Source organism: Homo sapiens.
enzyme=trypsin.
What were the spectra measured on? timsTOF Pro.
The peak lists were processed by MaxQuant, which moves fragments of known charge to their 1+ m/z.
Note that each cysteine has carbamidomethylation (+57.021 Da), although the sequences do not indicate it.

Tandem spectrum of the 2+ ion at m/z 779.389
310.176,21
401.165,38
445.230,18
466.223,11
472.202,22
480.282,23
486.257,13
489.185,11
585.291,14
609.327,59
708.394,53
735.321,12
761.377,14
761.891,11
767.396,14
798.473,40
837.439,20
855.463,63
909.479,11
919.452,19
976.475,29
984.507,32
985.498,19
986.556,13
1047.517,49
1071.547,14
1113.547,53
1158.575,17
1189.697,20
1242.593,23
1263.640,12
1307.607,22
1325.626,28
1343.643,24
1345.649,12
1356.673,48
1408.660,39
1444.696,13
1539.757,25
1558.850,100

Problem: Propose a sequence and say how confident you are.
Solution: LTTEEEFVEGIYK
Conf.: high
Could also be: -

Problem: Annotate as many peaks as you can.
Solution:
310.176  y2 +YK
480.282  y4 +GI
609.327  y5 +E
708.394  y6 +V
855.463  y7 +F
984.507  y8 +E
1113.547  y9 +E
1242.593  y10 +E
1343.643  y11 +T
1444.696  y12 +T
445.230  b4
1325.626  y11-H2O
489.185  internal TEEE

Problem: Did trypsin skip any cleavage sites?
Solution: Zero missed sites.

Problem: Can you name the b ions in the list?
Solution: b4.